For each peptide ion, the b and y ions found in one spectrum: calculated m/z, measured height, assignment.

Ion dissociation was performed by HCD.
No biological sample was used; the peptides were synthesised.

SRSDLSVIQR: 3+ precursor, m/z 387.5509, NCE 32
175.119 (480) = y1
208.634 (40) = y3++
223.603 (10) = b4++
244.140 (40) = b2
303.178 (410) = y2
323.661 (10) = b6++
331.172 (30) = b3
416.262 (900) = y3
446.199 (1000) = b4
515.330 (310) = y4
559.283 (270) = b5
602.362 (170) = y5
646.315 (330) = b6
745.384 (70) = b7

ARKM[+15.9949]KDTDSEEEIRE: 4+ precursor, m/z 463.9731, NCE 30
304.162 (500) = y2
417.246 (1000) = y3
481.740 (375) = b8++
525.256 (750) = b9++
546.288 (1000) = y4
589.777 (750) = b10++
654.298 (375) = b11++
675.331 (625) = y5

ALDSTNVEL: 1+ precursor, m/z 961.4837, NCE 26
261.145 (50) = y2
300.155 (70) = b3
387.187 (70) = b4
488.235 (50) = b5
602.278 (360) = b6
701.346 (1000) = b7
830.389 (320) = b8

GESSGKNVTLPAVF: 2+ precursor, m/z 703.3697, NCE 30
166.086 (400) = y1
187.071 (80) = b2
265.155 (410) = y2
430.709 (40) = b9++
433.245 (740) = y4
487.251 (150) = b10++
535.777 (230) = b11++
546.252 (70) = b6
546.329 (40) = y5
571.296 (130) = b12++
660.295 (40) = b7
759.363 (130) = b8
860.411 (140) = b9
973.495 (1000) = b10
1141.585 (340) = b12

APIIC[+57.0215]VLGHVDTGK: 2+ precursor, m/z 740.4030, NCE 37
147.113 (100) = y1
169.097 (1000) = b2
204.134 (140) = y2
282.181 (660) = b3
305.182 (280) = y3
395.265 (140) = b4
420.209 (270) = y4
481.268 (10) = b9++
519.277 (200) = y5
543.274 (50) = y10++
555.296 (60) = b5
599.816 (30) = y11++
654.364 (50) = b6
656.336 (210) = y6
667.350 (30) = b13++
704.884 (30) = y13++
713.358 (420) = y7
767.448 (10) = b7
824.470 (10) = b8
826.442 (330) = y8
925.510 (170) = y9
961.529 (30) = b9
1060.597 (10) = b10
1085.541 (320) = y10
1175.624 (20) = b11
1198.625 (240) = y11
1311.709 (70) = y12

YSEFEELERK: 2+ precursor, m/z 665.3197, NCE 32
147.113 (50) = y1
251.103 (370) = b2
303.214 (260) = y2
380.145 (210) = b3
402.217 (20) = y6++
432.257 (180) = y3
475.751 (270) = y7++
527.214 (50) = b4
540.272 (290) = y8++
545.341 (340) = y4
583.788 (640) = y9++
592.267 (20) = b9++
674.383 (650) = y5
785.299 (10) = b6
803.426 (850) = y6
950.494 (1000) = y7
1079.537 (590) = y8
1166.569 (490) = y9
1183.527 (40) = b9

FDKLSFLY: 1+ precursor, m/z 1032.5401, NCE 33
182.081 (20) = y1
263.103 (90) = b2
295.165 (70) = y2
391.198 (430) = b3
504.282 (1000) = b4
591.314 (530) = b5
738.382 (550) = b6
770.445 (100) = y6
851.466 (360) = b7